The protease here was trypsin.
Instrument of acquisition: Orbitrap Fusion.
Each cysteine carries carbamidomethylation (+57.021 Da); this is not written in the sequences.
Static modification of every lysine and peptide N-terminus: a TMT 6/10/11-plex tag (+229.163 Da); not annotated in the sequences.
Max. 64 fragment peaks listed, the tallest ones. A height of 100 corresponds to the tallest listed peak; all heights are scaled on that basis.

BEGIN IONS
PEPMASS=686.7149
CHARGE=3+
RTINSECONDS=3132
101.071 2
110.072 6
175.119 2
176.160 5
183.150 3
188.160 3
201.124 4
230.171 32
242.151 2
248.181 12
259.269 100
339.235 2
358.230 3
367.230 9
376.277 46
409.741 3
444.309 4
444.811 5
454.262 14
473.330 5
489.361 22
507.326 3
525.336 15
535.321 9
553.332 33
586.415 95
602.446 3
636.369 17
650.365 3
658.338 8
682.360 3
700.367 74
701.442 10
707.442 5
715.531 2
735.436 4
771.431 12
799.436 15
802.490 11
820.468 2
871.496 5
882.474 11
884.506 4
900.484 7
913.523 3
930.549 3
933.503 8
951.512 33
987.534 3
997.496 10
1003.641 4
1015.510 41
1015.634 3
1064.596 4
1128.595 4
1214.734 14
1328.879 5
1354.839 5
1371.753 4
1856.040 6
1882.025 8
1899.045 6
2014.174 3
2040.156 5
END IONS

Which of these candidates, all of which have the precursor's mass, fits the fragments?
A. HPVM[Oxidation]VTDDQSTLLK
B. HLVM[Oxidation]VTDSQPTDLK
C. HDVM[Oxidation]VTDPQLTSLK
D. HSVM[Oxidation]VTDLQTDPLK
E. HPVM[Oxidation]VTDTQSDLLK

D fits best. Counting the matched b and y ions gives 4 for A, 6 for B, 4 for C, 14 for D and 4 for E.

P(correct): 0.99
Ion assignments:
- 101.071: Imm-Q
- 110.072: Imm-H
- 201.124: int(VT)
- 230.171: whole tag
- 242.151: int(LQ)
- 339.235: a1
- 367.230: b1
- 376.277: y1
- 454.262: b2
- 489.361: y2
- 525.336: a3
- 535.321: b3-H2O
- 553.332: b3
- 586.415: y3
- 636.369: b4-CH4SO
- 682.360: b4-H2O
- 700.367: b4
- 701.442: y4
- 735.436: b5-CH4SO
- 799.436: b5
- 802.490: y5
- 882.474: b6-H2O
- 900.484: b6
- 913.523: y6-NH3
- 930.549: y6
- 951.512: b7-CH4SO
- 997.496: b7-H2O
- 1015.510: b7
- 1064.596: b8-CH4SO
- 1128.595: b8